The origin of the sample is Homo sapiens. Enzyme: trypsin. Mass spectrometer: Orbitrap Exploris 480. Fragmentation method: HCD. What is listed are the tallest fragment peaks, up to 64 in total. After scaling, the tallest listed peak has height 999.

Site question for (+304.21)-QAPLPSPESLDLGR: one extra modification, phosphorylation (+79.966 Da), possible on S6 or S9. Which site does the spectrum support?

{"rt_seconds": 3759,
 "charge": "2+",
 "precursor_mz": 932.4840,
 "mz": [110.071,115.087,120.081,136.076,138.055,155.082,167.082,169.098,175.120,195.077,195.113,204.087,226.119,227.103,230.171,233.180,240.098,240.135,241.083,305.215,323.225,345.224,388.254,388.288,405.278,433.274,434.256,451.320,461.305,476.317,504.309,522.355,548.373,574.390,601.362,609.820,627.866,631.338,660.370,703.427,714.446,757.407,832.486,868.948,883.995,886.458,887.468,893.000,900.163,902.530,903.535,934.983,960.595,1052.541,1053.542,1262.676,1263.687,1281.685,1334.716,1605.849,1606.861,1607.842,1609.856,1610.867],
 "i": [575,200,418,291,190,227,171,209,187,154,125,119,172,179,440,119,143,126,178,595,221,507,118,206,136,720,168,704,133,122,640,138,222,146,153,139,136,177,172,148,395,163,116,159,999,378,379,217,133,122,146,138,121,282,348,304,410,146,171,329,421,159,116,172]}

The site of modification is S6; the peptide is (+304.21)-QAPLPS(+79.97)PESLDLGR. Compatible with y6 at 660.370 and y8 at 886.458: S6. Not compatible: S9.

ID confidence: confident, 99%
Fragment ions:
- 175.120: y1
- 305.215: cleaved tag
- 345.224: y3
- 405.278: a1
- 433.274: b1
- 476.317: a2
- 504.309: b2
- 601.362: b3
- 660.370: y6
- 714.446: b4
- 886.458: y8
- 887.468: y8 isotope
- 1052.541: y10-H3PO4
- 1053.542: y10-H3PO4 isotope
- 1262.676: y12-H3PO4
- 1263.687: y12-H3PO4 isotope